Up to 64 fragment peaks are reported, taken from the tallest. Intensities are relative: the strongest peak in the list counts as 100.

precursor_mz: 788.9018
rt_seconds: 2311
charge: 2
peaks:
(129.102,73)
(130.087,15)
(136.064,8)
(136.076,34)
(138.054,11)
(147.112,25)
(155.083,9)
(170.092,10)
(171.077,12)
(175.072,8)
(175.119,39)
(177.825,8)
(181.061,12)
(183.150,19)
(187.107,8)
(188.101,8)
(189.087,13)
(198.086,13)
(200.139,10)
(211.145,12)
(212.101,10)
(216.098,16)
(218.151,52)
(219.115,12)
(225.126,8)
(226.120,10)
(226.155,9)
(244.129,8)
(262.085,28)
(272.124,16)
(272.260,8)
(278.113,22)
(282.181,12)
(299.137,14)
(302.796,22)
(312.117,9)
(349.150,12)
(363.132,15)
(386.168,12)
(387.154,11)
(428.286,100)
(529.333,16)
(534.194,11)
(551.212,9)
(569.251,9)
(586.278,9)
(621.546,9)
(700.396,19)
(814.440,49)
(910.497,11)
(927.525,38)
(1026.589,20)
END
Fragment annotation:
147.11,y1 +K
218.15,y2 +A
428.29,y4 +PI
529.33,y5 +T
700.40,y7 +GN
814.44,y8 +N
927.53,y9 +L
1026.59,y10 +V
189.09,b2 +ST
551.21,b5 +TNM[Oxidation]
129.10,y1-H2O
130.09,y1-NH3
200.14,y2-H2O
910.50,y9-NH3
171.08,b2-H2O
272.12,b3-H2O
386.17,b4-H2O
387.15,b4-NH3
586.28,b6-CH4SO
183.15,internal-PI-CO
188.10,internal-TN-CO
198.09,internal-TN-H2O
211.15,internal-PI
216.10,internal-TN
262.09,internal-NM[Oxidation]
282.18,internal-PIA
363.13,internal-TNM[Oxidation]
Candidate sequences:
  STTNM[Oxidation]VLNGNTPIAK | 0.99
PTMs: oxidation on M5
Elemental formula: C65H113N19O24S
Intensity explained: 66%
Bond coverage: 9 of 14
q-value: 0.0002
Residues the ladder does not order: S1-T2, T3-M5, G9-N10, P12-I13

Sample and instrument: The sample: material: conidial surface peptides (trypsin shaving); medium: potato dextrose agar. The enzyme used for digestion was trypsin. Measurements were performed with Q Exactive HF as the instrument.